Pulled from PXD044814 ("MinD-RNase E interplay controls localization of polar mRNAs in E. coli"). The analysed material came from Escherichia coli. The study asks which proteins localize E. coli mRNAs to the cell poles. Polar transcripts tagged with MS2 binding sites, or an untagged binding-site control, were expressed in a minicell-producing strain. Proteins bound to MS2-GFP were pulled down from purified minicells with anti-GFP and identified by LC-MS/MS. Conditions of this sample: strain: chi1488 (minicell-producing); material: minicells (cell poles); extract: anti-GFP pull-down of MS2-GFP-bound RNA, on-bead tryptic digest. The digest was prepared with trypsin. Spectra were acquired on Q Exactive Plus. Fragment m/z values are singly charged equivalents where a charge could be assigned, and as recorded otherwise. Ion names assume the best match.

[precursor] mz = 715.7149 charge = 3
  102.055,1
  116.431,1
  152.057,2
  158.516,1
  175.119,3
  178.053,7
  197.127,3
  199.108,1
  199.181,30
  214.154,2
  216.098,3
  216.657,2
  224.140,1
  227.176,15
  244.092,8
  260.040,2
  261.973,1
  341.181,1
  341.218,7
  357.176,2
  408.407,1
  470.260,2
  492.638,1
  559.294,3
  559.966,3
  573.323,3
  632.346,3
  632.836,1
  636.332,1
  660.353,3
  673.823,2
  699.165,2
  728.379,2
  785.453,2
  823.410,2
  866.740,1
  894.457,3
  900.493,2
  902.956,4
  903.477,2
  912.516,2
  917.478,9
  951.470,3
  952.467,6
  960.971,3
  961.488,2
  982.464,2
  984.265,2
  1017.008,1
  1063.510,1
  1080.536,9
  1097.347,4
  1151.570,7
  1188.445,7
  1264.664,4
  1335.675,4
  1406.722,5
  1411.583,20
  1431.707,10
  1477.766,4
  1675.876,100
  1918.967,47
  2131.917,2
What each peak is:
175.119	y1
632.346	y6
917.478	y9
1080.536	y10
1151.570	y11
1264.664	y12
632.836	y12²⁺
1406.722	y14
1477.766	y15
1675.876	y17
902.956	y18²⁺
1918.967	y19
227.176	b2
341.218	b3
470.260	b4
900.493	b18²⁺
1063.510	y10-NH3
894.457	y18-NH3²⁺
951.470	y19-NH3²⁺
199.181	a2
199.108	internal PT
216.098	internal GTG
244.092	internal NE
341.181	internal PTAA
357.176	internal INE
102.055	immonium E
Candidate: IINEPTAAALAYGLDKGTGNR (99%)
Modified residues: none
Elemental formula: C93H153N27O31
Precursor mass error: +0.1 ppm
Intensity explained: 70%
Source protein: Chaperone protein DnaK (dnaK, P0A6Z0)
Residues: 168-188
Observed mass: 2144.123 Da